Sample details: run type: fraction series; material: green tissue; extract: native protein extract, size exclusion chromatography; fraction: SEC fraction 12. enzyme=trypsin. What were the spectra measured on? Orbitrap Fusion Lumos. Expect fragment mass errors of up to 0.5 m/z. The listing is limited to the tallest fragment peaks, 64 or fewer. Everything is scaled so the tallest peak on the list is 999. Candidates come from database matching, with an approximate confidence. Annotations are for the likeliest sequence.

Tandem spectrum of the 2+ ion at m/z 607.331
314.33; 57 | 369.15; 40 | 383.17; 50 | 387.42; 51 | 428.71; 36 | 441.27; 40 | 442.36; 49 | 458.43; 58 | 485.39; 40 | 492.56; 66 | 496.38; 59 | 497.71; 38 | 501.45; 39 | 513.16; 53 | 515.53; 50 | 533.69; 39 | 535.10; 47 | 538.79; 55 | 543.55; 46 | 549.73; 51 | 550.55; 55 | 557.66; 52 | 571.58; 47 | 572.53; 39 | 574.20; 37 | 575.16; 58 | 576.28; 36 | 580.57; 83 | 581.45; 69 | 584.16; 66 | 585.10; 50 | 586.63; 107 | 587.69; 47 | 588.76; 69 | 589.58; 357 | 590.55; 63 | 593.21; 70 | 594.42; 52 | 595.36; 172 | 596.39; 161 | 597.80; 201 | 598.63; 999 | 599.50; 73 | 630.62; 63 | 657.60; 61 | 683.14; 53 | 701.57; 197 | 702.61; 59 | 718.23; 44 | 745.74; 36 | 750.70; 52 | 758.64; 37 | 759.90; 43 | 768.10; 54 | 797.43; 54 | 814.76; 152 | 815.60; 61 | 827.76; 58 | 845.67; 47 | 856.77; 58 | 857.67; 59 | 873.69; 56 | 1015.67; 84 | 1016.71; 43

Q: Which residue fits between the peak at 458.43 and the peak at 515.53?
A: They sit 57.10 apart, and that matches glycine (G) (residue mass 57.02).

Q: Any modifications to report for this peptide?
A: No modifications to list.

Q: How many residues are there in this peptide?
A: Its length is 12 residues.

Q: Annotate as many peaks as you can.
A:
- 387.42: y3
- 458.43: y4
- 515.53: y5
- 630.62: y6
- 701.57: y7
- 814.76: y8
- 496.38: b5-NH3
- 485.39: a5
- 598.63: precursor-H2O++
- 702.61: y7 13C
- 815.60: y8 13C

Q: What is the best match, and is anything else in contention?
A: QGDVIADGAVIR - almost certain, 99%